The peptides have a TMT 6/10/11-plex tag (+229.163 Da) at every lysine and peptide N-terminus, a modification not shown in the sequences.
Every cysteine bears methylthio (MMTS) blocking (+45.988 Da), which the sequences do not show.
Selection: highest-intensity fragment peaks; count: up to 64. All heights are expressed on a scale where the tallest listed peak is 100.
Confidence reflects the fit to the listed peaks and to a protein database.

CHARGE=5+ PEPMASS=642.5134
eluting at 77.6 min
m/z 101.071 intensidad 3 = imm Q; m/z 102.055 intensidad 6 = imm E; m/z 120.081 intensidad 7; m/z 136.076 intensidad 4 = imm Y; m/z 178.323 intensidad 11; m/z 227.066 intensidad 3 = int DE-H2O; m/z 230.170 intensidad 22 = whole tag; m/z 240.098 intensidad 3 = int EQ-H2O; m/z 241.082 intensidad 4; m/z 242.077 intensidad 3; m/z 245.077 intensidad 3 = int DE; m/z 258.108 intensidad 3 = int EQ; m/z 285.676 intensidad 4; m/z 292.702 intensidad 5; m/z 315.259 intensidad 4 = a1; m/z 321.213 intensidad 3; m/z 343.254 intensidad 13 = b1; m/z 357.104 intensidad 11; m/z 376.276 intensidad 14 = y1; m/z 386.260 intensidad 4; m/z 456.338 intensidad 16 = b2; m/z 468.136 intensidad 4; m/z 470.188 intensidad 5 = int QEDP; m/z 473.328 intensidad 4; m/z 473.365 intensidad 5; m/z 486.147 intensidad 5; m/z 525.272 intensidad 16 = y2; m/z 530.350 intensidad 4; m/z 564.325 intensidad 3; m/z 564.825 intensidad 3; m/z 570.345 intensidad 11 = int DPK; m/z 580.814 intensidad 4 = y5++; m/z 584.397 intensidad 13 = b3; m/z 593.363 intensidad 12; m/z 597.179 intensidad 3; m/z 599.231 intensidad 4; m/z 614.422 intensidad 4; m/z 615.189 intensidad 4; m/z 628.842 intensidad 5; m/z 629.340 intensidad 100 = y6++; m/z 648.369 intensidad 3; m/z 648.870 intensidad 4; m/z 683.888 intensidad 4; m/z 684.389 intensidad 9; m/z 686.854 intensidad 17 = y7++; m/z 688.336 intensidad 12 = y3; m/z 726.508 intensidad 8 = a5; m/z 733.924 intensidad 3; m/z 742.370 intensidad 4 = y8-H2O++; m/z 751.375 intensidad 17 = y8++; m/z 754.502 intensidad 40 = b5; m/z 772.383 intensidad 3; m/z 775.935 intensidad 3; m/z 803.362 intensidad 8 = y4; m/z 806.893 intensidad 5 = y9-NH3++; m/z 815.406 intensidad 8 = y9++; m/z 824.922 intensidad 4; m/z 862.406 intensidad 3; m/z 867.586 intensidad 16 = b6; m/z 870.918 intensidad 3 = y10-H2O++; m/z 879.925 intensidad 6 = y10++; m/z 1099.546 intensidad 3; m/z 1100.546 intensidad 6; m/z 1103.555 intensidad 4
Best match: LLQGLLGS(ph)DDEEQEDPKDYCK, probability 0.99
Formula: C126[13C]12H222N28[15N]3O49PS2
Theoretical neutral mass: 3207.5325 Da
Explained intensity: 71%
Bond coverage: 15 of 20
Protein: SRSF protein kinase 3 (Srpk3, Q9Z0G2)
Residues: 42-62
Taxon: Mus musculus
Order not fixed by the main ion series: G4-L5, G7-E11

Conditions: The analysed material came from Mus musculus. Recorded for this sample: strain: C57BL/6J; material: quadriceps muscle; extract: TiO2 phosphopeptide enrichment (acetyl-lysine flow-through); sex: male; mixed groups: young, aged, aged + Corylin, pooled reference. Enzyme: trypsin. Instrument = Orbitrap Fusion Lumos.